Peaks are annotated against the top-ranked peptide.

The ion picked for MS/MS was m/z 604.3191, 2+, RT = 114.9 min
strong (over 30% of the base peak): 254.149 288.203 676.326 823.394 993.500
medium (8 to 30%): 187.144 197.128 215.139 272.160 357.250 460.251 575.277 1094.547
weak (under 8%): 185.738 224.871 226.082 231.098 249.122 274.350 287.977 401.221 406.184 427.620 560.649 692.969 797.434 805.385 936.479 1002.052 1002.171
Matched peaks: 823.394 y7, 288.203 y2, 993.500 y9, 254.149 b3-H2O, 676.326 y6, 460.251 y4, 187.144 a2, 272.160 b3, 215.139 b2, 1094.547 y10, 575.277 y5, 197.128 b2-H2O, 936.479 y8, 805.385 y7-H2O, 249.122 int. FT
Rank 1: LTGIFTDGDLR (confidence 99%)
Modified residues: none | Observed mass: 1206.624 Da | Residues the ladder does not order: G8-D9, L10-R11

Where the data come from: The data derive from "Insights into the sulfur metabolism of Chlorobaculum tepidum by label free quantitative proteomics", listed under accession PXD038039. Sample origin: Chlorobaculum tepidum TLS. Recorded for this sample: material: whole cell lysate; time: 20 hours post incubation. Protease used: trypsin. Fragmentation method: HCD.